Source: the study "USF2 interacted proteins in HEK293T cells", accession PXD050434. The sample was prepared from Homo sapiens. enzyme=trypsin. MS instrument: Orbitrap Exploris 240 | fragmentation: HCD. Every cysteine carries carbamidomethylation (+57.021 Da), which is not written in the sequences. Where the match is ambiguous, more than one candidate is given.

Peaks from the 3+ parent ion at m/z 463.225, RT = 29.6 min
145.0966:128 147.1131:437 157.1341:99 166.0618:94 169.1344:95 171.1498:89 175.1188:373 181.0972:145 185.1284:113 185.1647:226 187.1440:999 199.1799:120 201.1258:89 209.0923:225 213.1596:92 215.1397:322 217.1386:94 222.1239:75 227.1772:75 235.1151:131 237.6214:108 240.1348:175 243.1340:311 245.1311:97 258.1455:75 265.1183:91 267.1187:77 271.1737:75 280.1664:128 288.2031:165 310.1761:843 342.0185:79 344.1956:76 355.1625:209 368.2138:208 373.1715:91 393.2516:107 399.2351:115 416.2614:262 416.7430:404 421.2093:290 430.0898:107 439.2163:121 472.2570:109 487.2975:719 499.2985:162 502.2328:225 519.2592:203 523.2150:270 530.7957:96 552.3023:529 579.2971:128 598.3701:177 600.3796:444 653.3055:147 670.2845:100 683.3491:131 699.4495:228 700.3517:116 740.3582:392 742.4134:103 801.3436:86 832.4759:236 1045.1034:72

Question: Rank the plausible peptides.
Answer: EKDFQGMLEYK, 99%

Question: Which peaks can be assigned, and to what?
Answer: y1 at 147.1131 | b2-H2O at 240.1348 | b2 at 258.1455 | y2 at 310.1761 | b3-H2O at 355.1625 | b3 at 373.1715 | y3-H2O at 421.2093 | y3 at 439.2163 | b4-H2O at 502.2328 | internal-KDFQ at 519.2592 | y4 at 552.3023 | y5 at 683.3491 | y6 at 740.3582

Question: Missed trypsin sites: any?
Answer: 1 found, after K2.

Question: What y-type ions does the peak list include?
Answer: y1, y2, y3, y4, y5 and y6.

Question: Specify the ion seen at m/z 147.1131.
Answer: The identity of the m/z 147.1131 peak is y1: the last residue (K), charge 1+.